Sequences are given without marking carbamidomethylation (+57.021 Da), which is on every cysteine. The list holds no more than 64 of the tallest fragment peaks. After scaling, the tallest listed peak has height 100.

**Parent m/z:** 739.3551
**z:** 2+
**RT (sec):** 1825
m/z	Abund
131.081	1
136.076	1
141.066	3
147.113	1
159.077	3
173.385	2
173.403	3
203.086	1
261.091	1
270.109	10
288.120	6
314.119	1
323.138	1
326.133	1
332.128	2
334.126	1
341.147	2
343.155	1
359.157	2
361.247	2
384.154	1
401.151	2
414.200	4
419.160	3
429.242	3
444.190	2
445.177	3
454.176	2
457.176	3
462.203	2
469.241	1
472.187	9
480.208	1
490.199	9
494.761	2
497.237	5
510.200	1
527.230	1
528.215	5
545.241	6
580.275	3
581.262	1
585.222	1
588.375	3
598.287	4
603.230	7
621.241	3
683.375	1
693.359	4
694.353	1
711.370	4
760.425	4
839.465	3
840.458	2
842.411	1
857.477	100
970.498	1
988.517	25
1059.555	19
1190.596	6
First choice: GTEMAMPGDNITIK (confident)
Mods: none
Precursor mass error: +0.3 ppm
Cleavages seen: 9 of 13
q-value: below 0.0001
Measured neutral mass: 1476.696 Da
Peak labels: 131.081 [a2] | 141.066 [b2-H2O] | 147.113 [y1] | 159.077 [b2] | 203.086 [internal MA] | 261.091 [internal EM] | 270.109 [b3-H2O] | 288.120 [b3] | 314.119 [internal EMA-H2O] | 332.128 [internal EMA] | 334.126 [internal MAM] | 361.247 [y3] | 384.154 [internal PGDN] | 401.151 [b4-H2O] | 419.160 [b4] | 429.242 [y8++] | 462.203 [a5] | 472.187 [b5-H2O] | 490.199 [b5] | 494.761 [y9++] | 497.237 [internal PGDNI] | 588.375 [y5] | 598.287 [internal PGDNIT] | 603.230 [b6-H2O] | 621.241 [b6] | 760.425 [y7] | 839.465 [y8-H2O] | 840.458 [y8-NH3] | 857.477 [y8] | 970.498 [y9-H2O] | 988.517 [y9] | 1059.555 [y10] | 1190.596 [y11]

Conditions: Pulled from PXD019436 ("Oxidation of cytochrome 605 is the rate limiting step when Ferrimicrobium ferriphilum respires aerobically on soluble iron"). organism=Ferrimicrobium acidiphilum DSM 19497. Sample conditions: run type: fraction series; strain: DSM 19497; material: cells; fraction: basic reverse phase fraction 07. Digestion protease: trypsin. Acquired on Orbitrap Fusion with HCD.